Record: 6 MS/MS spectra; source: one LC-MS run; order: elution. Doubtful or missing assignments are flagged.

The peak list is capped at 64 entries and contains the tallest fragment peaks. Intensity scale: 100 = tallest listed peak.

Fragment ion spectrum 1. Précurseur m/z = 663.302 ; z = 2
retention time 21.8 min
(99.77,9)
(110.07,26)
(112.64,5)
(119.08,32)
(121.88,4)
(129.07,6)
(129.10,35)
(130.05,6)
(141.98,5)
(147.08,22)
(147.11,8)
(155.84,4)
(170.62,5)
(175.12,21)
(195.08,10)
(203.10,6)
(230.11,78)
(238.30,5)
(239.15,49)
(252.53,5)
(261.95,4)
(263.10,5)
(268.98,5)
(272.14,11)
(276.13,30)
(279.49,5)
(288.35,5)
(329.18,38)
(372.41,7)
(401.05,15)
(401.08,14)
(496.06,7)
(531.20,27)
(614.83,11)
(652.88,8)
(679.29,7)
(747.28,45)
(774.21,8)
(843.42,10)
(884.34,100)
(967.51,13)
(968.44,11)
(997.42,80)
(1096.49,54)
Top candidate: TQVLHTDSSSTQ with a sodium ion in place of a proton (+21.982 Da); the site is not settled (40%)
Neutral mass: 1324.589 Da
Peaks accounted for: imm H = 110.07, y1-H2O = 129.07, y1-NH3 = 130.05, y1 = 147.08, b2 = 230.11, b3 = 329.18, y7 = 747.28, y8 = 884.34, y9 = 997.42, y10 = 1096.49

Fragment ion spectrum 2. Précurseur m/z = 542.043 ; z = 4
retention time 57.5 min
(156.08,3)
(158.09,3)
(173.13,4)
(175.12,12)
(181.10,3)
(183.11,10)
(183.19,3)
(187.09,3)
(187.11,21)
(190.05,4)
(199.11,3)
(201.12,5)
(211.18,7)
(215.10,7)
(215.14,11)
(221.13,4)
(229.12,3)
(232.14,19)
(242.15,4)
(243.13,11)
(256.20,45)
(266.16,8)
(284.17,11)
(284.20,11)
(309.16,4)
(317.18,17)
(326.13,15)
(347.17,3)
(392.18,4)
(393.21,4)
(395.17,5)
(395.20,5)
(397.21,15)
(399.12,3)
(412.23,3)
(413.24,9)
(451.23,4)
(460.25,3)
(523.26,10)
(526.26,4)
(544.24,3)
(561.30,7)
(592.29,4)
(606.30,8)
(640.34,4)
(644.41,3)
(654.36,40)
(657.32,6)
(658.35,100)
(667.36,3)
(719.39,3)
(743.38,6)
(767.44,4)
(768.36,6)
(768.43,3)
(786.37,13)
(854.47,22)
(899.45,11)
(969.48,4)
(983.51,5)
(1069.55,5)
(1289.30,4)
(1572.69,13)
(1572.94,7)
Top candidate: (+57.02)-LIELKQDGDLESLLEQHK (75%)
Neutral mass: 2164.143 Da
Peaks accounted for: y4+++ = 181.10, a2 = 256.20, y2-H2O = 266.16, y2 = 284.17, b2 = 284.20, internal EQH = 395.17, y3-NH3 = 395.20, y3 = 412.23, b3 = 413.24, y4-H2O = 523.26, y5 = 654.36, y6 = 767.44, y7 = 854.47, y8 = 983.51, b9 = 1069.55

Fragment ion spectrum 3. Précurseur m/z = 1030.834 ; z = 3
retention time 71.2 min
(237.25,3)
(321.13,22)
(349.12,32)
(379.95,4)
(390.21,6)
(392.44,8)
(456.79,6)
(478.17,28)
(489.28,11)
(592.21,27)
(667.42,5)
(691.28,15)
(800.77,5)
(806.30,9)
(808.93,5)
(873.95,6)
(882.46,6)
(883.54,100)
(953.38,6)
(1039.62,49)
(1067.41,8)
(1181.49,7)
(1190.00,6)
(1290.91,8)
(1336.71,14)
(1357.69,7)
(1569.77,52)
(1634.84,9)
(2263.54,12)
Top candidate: N(-17.03)NHENVDFNIFEGLQC(+57.02)HGVPVVVVSAGR (20%); alternatively NN(-17.03)HENVDFNIFEGLQC(+57.02)HGVPVVVVSAGR (20%)
Neutral mass: 3089.480 Da
Peaks accounted for (top candidate): a3 = 321.13, b3 = 349.12, y4 = 390.21, b4 = 478.17, y5 = 489.28, b5 = 592.21, b6 = 691.28, b7 = 806.30, y16-H2O++ = 808.93, y17-NH3++ = 873.95, y17++ = 882.46, y9 = 883.54, b8 = 953.38, y11 = 1039.62, b9 = 1067.41, y13 = 1336.71

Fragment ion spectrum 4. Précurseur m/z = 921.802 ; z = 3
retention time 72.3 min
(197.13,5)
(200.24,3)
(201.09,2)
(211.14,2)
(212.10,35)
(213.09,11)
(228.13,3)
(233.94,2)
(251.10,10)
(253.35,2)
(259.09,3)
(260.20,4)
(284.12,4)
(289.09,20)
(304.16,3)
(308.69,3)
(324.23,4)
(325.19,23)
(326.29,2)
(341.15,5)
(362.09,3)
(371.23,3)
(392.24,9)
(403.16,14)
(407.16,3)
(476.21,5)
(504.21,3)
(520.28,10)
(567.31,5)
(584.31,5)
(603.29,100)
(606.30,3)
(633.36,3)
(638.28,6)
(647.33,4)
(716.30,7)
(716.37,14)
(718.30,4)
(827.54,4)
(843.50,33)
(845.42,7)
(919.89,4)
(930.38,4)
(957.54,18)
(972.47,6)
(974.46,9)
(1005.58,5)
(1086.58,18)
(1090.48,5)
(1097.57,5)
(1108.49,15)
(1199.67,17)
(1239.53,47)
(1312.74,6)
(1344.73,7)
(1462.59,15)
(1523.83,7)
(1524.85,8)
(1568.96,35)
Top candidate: NSAETPGHNSLMPNLLENPLIMEIK isolated at M+1 (90%)
Modifications: none
Species: Schistosoma mansoni
Neutral mass: 2762.384 Da (M+1 peak)
Order not shown by the fragments: N1-L11, P13-N14, P19-L20, M22-E23, I24-K25
Peaks accounted for: y2 = 260.20, internal PLI = 324.23, internal PNL = 325.19, internal ENP = 341.15, y3-H2O = 371.23, y4 = 520.28, internal PNLLE = 567.31, internal PLIME = 584.31, internal PGHNSL = 606.30, y5 = 633.36, y7 = 843.50, y8 = 957.54, y9 = 1086.58, b11-H2O = 1090.48, b11 = 1108.49, y10 = 1199.67, b12 = 1239.53, y11 = 1312.74, y13 = 1523.83

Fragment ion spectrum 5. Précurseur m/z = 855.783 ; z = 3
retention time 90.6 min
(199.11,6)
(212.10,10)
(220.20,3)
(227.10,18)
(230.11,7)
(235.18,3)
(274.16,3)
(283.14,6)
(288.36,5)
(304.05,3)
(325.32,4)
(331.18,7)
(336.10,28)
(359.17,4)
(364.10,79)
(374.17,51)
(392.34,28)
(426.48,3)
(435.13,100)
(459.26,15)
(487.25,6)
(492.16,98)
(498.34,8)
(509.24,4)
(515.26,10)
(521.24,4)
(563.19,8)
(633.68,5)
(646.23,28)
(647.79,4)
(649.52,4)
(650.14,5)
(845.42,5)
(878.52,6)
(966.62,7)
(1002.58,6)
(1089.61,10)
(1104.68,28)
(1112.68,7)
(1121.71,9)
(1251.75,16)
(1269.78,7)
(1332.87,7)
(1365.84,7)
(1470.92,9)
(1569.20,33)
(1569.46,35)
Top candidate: C(+39.99)GYAGATFPEFIFPSLIGRPILR (40%)
Neutral mass: 2564.327 Da
Peaks accounted for: internal PE-CO = 199.11, internal GAT-H2O = 212.10, internal PE = 227.10, internal GAT = 230.11, a3 = 336.10, b3 = 364.10, internal FPE = 374.17, b4 = 435.13, internal PEFI = 487.25, b5 = 492.16, y4 = 498.34, internal FPEF = 521.24, b6 = 563.19, b7-H2O = 646.23, y10-NH3 = 1104.68, y10 = 1121.71, y11-NH3 = 1251.75

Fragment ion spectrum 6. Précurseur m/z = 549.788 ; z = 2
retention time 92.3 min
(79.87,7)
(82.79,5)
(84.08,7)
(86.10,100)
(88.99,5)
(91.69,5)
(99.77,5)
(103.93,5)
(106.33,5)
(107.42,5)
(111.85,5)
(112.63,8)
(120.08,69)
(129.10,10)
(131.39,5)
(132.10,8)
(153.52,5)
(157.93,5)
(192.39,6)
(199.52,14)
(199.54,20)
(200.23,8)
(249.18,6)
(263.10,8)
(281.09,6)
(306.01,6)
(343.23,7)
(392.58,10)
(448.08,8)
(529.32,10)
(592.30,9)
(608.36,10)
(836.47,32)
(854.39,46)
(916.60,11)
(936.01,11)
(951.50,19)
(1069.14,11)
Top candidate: FDVELIDIL with a sodium ion in place of a proton (+21.982 Da); the site is not settled (90%)
Species: Schistosoma mansoni
Neutral mass: 1097.561 Da
Peaks accounted for: imm L/I = 86.10, imm F = 120.08, y1 = 132.10, b2 = 263.10, y5 = 608.36, y7 = 836.47, b7 = 854.39, y8 = 951.50

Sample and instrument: Sampled organism(s): Schistosoma mansoni. Sample details: material: esophageal fragment; time: adult, 45 days after mouse infection. Proteolytic enzyme: trypsin.